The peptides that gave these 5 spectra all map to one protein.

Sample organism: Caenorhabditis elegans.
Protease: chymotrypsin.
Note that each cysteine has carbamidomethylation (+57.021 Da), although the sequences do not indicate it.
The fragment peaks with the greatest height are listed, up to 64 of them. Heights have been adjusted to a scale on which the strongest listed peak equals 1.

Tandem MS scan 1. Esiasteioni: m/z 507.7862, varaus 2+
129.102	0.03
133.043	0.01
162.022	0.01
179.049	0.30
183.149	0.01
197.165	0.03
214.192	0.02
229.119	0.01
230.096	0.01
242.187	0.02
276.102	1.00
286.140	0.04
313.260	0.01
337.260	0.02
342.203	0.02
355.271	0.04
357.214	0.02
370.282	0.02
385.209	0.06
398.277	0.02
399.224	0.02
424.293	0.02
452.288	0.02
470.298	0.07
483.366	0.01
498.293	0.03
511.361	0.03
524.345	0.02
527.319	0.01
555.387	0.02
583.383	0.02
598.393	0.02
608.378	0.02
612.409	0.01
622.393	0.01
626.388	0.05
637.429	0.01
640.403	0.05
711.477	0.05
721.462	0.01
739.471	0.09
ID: KLIDIGVPC (prob. 99%)
Peak identities: immonium C(cam) at 133.043, y1 at 179.049, a2 at 214.192, ID internal at 229.119, b2 at 242.187, y2 at 276.102, DIG internal at 286.140, b3-H2O at 337.260, LID internal at 342.203, b3 at 355.271, DIGV internal at 385.209, IDIG internal at 399.224, b4-H2O at 452.288, b4 at 470.298, a5 at 555.387, b5 at 583.383, a6 at 612.409, b6-H2O at 622.393, b6 at 640.403, a7 at 711.477, b7-H2O at 721.462, b7 at 739.471

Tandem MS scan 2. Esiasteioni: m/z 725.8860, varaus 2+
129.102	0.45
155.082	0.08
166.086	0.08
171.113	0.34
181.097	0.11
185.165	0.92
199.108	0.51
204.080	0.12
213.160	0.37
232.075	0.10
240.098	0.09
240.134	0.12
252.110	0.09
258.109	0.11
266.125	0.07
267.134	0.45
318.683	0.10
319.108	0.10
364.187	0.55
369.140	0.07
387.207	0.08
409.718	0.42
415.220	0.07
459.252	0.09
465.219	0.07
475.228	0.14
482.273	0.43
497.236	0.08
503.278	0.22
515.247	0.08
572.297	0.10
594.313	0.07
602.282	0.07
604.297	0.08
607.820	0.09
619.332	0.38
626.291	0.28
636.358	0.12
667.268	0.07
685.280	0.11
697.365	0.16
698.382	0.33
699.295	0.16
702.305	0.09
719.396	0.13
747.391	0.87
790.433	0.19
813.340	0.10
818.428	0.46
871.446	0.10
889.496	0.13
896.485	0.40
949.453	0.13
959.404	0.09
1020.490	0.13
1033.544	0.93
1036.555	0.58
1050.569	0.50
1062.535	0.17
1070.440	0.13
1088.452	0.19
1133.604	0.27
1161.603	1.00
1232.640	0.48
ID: VISDPRIDHQAVT (prob. 99%)
Peak identities: a2 at 185.165, b2 at 213.160, b4 at 415.220, DPRI internal at 482.273, b10-H2O 2+ at 572.297, b11-H2O 2+ at 607.820, PRIDH internal at 619.332, PRIDHQ internal at 747.391, b8 at 896.485, b9 at 1033.544, y9 at 1036.555, a10 at 1133.604, b10 at 1161.603, b11 at 1232.640

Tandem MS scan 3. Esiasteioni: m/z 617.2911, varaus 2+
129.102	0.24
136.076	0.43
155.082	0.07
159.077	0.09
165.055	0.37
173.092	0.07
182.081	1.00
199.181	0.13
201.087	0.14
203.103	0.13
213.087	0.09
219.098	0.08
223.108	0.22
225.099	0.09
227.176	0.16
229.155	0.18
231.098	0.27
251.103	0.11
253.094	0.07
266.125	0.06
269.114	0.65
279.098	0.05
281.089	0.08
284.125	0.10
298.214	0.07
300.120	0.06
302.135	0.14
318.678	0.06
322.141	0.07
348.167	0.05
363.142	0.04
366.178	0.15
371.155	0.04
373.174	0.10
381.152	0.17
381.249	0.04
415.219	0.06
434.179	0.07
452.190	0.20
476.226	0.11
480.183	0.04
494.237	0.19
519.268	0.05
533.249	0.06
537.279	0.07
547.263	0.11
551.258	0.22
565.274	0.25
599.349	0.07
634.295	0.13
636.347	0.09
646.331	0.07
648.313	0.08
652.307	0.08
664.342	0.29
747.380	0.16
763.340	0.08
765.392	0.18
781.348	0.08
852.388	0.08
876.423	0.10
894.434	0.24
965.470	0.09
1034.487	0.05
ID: IDHQAVTEASY (prob. 99%)
Peak identities: immonium Y at 136.076, AS internal at 159.077, EA-CO internal at 173.092, y1 at 182.081, EA internal at 201.087, TE-CO internal at 203.103, TE-H2O internal at 213.087, DH-CO internal at 225.099, TE internal at 231.098, y2-H2O at 251.103, DH internal at 253.094, HQ internal at 266.125, y2 at 269.114, TEA-H2O internal at 284.125, TEA internal at 302.135, y3-H2O at 322.141, b3-H2O at 348.167, b3 at 366.178, DHQ internal at 381.152, DHQA internal at 452.190, b4-H2O at 476.226, b4 at 494.237, a5 at 537.279, b5-H2O at 547.263, b5 at 565.274, a6 at 636.347, b6-H2O at 646.331, b6 at 664.342, b7-H2O at 747.380, b7 at 765.392, b8-H2O at 876.423, b8 at 894.434, b9 at 965.470, b10-H2O at 1034.487

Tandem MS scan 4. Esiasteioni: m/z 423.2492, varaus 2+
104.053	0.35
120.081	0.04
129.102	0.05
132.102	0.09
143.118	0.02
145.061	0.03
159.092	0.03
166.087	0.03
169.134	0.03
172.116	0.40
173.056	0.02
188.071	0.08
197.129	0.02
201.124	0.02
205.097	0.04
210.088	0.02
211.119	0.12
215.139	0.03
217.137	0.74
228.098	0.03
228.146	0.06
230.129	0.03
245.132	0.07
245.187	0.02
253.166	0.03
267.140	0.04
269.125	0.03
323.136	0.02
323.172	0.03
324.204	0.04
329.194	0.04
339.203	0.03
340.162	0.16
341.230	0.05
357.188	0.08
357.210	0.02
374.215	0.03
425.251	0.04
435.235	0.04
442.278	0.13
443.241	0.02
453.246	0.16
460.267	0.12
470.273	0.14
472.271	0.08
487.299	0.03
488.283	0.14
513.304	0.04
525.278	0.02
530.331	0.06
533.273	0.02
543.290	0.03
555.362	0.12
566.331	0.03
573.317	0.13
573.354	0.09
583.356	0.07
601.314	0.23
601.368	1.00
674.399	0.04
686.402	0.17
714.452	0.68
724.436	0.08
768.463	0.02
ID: MLAREIL (prob. 99%)
Peak identities: immonium M at 104.053, y1 at 132.102, a2 at 217.137, AR internal at 228.146, b2 at 245.132, y2 at 245.187, LAR internal at 341.230, ARE internal at 357.188, LARE internal at 470.273, b4 at 472.271, y4-NH3 at 513.304, y4 at 530.331, a5 at 573.317, y5-H2O at 583.356, b5 at 601.314, y5 at 601.368, y6 at 714.452

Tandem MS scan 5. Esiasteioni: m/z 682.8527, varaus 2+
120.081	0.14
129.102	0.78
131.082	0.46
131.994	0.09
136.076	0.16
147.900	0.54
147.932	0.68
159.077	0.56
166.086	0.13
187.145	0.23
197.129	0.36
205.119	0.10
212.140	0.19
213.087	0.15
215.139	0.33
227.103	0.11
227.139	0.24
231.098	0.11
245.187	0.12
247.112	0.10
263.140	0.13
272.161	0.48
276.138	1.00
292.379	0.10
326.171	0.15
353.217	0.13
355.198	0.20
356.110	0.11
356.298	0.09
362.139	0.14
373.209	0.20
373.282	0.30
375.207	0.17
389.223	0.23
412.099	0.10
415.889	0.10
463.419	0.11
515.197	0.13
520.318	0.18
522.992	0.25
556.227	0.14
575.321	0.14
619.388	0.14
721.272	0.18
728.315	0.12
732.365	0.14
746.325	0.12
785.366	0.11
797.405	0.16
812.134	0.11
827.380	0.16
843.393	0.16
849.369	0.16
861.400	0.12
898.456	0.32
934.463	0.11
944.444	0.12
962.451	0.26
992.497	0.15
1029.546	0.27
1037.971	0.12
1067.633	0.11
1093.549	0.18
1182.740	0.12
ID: SALTEEDVM[Oxidation]KLL (prob. 99%)
Peak identities: a2 at 131.082, b2 at 159.077, y2 at 245.187, b3 at 272.161, b4-H2O at 355.198, DVM[Oxidation] internal at 362.139, b4 at 373.209, y3 at 373.282, VM[Oxidation]K internal at 375.207, M[Oxidation]KL internal at 389.223, y4 at 520.318, y5 at 619.388, b7-H2O at 728.315, b7 at 746.325, b8-H2O at 827.380, y8 at 992.497, y9-CH4SO at 1029.546, y9 at 1093.549

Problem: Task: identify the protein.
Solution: Small ribosomal subunit protein uS2 (rps-0, P46769).

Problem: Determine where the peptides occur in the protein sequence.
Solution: SALTEEDVMKLL (8-19), VISDPRIDHQAVT (123-135), IDHQAVTEASY (129-139), KLIDIGVPC (155-163), MLAREIL (177-183).

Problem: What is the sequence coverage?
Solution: Coverage by residue: 45 of 276 (16%).